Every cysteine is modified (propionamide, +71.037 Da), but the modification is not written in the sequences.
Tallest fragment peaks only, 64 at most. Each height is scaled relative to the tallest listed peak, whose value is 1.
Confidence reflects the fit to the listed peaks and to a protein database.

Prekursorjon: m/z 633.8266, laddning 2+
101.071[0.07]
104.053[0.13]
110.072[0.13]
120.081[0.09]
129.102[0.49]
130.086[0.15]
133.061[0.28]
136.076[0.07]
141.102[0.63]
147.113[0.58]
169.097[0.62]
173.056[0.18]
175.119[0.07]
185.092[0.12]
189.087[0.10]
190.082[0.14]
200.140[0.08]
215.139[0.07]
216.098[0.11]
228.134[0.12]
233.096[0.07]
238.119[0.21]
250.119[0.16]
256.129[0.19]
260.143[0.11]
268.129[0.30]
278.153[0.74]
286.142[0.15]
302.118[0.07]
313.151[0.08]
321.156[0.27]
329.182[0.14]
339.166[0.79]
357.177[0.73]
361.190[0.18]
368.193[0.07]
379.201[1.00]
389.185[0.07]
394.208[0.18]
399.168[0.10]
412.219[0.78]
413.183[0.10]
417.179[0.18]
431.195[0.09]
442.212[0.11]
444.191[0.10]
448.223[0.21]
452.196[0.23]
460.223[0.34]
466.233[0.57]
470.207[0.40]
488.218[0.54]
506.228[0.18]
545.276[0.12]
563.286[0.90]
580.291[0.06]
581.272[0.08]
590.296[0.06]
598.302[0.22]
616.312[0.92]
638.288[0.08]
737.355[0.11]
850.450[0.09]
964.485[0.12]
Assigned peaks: y1 at 133.061, y2 at 190.082, y8^2 at 412.219, b5 at 581.272, b6 at 638.288, b7 at 737.355, b8 at 850.450, b9 at 964.485, y2-17 at 173.056, y3-17 at 286.142, a2 at 189.087, immonium Q at 101.071, immonium H at 110.072
Shortlist:
- SEQVHGVINLGN, probable
Chemical formula: C53H87N17O19
Precursor error: +1.8 ppm
Share of listed intensity explained: 14%
Protein: Spectrin alpha chain, erythrocytic 1 (SPTA1, P02549)
Peptide ends: one end was not made by the enzyme

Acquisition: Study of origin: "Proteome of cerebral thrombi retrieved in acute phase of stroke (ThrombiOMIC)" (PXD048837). Sample source (organism): Homo sapiens. The sample was digested using trypsin. Recorded with HCD fragmentation (instrument: Q Exactive).